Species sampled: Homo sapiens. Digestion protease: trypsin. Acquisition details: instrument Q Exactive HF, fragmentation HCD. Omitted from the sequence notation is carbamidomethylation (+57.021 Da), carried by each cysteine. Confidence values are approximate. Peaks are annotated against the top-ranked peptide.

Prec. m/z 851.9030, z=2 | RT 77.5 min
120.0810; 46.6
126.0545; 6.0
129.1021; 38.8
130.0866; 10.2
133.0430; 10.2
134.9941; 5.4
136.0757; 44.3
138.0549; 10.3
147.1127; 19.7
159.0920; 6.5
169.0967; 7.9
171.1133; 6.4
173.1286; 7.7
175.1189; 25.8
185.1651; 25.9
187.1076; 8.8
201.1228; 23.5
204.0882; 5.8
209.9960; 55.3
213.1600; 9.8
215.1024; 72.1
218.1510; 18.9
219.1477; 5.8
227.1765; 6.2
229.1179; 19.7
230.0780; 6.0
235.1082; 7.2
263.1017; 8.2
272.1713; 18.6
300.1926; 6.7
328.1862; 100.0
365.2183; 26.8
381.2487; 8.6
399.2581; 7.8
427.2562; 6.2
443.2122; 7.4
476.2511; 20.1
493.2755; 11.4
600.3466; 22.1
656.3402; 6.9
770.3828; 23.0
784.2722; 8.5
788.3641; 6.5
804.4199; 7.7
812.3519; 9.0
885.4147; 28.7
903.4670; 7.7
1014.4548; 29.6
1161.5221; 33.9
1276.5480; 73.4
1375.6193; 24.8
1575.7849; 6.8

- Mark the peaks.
  120.08  imm(F)
129.10  y1-H2O
130.09  y1-NH3
136.08  imm(Y)
147.11  y1
185.17  int(LV-CO)
187.11  a2
201.12  y2-NH3
213.16  int(LV)
215.10  b2
218.15  y2
229.12  int(DL)
230.08  int(DN)
235.11  int(DF-CO)
263.10  int(DF)
300.19  a3
328.19  b3
365.22  y3
399.26  a4
427.26  b4
443.21  y7++
476.25  y4-NH3
493.28  y4
656.34  y5
770.38  y6
885.41  y7
1014.45  y8
1161.52  y9
1276.55  y10
1375.62  y11

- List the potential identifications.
  VDLVDFEDNYQFAK (99%)

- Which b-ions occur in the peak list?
  b2, b3 and b4.

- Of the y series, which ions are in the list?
  y1, y2, y3, y4, y5, y6, y7, y8, y9, y10 and y11.